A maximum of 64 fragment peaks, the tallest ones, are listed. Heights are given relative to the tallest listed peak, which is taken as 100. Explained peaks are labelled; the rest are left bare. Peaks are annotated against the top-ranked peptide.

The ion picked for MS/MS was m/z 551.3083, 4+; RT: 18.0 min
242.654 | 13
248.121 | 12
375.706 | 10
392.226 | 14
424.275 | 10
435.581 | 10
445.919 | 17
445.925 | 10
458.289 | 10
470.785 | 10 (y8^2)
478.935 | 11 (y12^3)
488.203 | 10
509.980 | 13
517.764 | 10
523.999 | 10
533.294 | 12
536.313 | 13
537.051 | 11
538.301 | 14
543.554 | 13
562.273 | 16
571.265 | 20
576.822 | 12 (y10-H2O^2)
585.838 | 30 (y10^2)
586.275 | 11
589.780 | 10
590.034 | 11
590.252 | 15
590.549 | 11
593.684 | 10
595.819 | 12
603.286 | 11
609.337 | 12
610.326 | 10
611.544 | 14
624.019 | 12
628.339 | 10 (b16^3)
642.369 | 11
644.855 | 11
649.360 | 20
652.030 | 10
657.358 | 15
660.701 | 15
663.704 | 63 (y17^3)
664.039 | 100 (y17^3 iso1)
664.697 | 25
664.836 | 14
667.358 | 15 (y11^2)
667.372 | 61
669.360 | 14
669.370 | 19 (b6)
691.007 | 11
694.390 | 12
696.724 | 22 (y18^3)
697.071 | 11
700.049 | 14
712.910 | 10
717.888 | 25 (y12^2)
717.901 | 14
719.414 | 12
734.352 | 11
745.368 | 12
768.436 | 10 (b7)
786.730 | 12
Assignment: NVIRDAVTYTEHAKRKTVT - 90%
Formula: C95H160N30O30 | Monoisotopic mass: 2201.1917 Da | Precursor mass error: +5.6 ppm | Share of listed intensity explained: 32% | Measured neutral mass: 2201.204 Da | Order not shown by the fragments: I3-A6, T10-E11, H12-K16, T17-T19

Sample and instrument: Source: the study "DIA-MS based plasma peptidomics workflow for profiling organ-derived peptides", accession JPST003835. The biological material was derived from Mus musculus. The sample: material: liver; extract: endogenous peptide extract. Enzyme: none (no digestion step). Acquisition was done on timsTOF HT.